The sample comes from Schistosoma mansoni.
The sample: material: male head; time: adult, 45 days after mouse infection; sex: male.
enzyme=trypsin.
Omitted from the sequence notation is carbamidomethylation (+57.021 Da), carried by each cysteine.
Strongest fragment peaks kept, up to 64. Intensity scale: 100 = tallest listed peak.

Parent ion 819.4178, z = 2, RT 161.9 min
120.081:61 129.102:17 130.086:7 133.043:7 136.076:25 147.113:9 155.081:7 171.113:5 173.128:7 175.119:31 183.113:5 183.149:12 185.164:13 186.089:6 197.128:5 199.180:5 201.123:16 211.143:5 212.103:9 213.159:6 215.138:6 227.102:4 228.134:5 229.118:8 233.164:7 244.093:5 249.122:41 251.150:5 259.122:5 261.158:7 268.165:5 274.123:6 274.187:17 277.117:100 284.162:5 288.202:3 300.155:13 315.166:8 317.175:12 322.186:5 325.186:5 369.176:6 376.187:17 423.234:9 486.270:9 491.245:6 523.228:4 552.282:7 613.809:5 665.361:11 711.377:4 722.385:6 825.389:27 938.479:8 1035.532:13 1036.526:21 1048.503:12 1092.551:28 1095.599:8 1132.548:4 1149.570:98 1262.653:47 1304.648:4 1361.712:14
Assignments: imm(F) 120.081; imm(C(cam)) 133.043; int GP 155.081; int LG 171.113; y1 175.119; int PI-28 183.149; int VL-28 185.164; int EV-28 201.123; int PI 211.143; int GGP 212.103; int VL 213.159; int LGG 228.134; int EV 229.118; a2 249.122; int GPI 268.165; int IC 274.123; b2 277.117; y2 322.186; int LGGP 325.186; b3 376.187; y3 423.234; y4 552.282; y5 665.361; y6 825.389; y7 938.479; y8 1035.532; y9 1092.551; y10-17 1132.548; y10 1149.570; y11 1262.653; y12 1361.712
Putative IDs:
- FEVLGGPICLETFR: almost certain, 99%
PTMs: only the fixed ones
Chemical formula: C75H116N18O21S
Calculated mass: 1636.8283 Da
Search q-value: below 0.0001
Protein's organism: Schistosoma mansoni
Precursor neutral mass: 1636.821 Da
Residues whose order the peaks leave open: F1-E2